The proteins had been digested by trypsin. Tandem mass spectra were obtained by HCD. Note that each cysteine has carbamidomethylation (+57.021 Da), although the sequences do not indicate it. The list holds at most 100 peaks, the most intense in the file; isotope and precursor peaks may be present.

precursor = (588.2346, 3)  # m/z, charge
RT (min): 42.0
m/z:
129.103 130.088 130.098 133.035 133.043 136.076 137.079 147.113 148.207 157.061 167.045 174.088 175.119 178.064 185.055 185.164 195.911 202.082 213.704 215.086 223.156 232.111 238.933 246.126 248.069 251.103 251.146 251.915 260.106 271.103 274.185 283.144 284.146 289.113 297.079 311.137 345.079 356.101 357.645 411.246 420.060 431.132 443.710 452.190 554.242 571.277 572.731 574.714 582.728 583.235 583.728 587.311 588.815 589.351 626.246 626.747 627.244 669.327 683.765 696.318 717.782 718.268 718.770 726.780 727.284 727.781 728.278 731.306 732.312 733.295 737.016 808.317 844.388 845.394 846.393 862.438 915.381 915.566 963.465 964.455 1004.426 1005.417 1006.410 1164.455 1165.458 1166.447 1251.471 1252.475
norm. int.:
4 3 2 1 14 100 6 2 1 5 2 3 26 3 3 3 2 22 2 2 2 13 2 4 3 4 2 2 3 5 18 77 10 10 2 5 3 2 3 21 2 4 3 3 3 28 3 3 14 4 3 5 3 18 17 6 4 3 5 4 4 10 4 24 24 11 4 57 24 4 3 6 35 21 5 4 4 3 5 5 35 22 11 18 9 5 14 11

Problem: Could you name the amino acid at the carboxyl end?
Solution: Arginine (R)

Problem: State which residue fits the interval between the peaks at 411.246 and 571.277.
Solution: A difference of 160.031 is observed; it matches cysteine (C) with carbamidomethylation, residue mass 160.031.

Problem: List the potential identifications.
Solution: FYSNSCCLCCHVR (99%)

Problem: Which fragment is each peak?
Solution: 133.043 = Imm-C(cam) | 136.076 = Imm-Y | 137.079 = Imm-Y iso1 | 174.088 = int. SN-CO | 175.119 = y1 | 202.082 = int. SN | 248.069 = int. SC | 251.103 = int. YS | 271.103 = int. SNS-H2O | 274.185 = y2 | 283.144 = a2 | 284.146 = a2 iso1 | 289.113 = int. SNS | 311.137 = b2 | 357.645 = y5-NH3^2 | 411.246 = y3 | 554.242 = y4-NH3 | 571.277 = y4 | 582.728 = y8^2 | 626.246 = y9^2 | 626.747 = y9^2 iso1 | 627.244 = y9^2 iso2 | 717.782 = y11-H2O^2 | 718.268 = y11-NH3^2 | 718.770 = y11-NH3^2 iso1 | 726.780 = y11^2 | 727.284 = y11^2 iso1 | 727.781 = y11^2 iso2 | 728.278 = y11^2 iso3 | 731.306 = y5 | 732.312 = y5 iso1 | 808.317 = y12^2 | 844.388 = y6 | 845.394 = y6 iso1 | 846.393 = y6 iso2 | 1004.426 = y7 | 1164.455 = y8 | 1165.458 = y8 iso1 | 1251.471 = y9 | 1252.475 = y9 iso1

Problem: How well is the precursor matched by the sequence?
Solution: We calculate m/z 588.2354, so the error is -1.4 ppm.

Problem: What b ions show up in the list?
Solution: b2.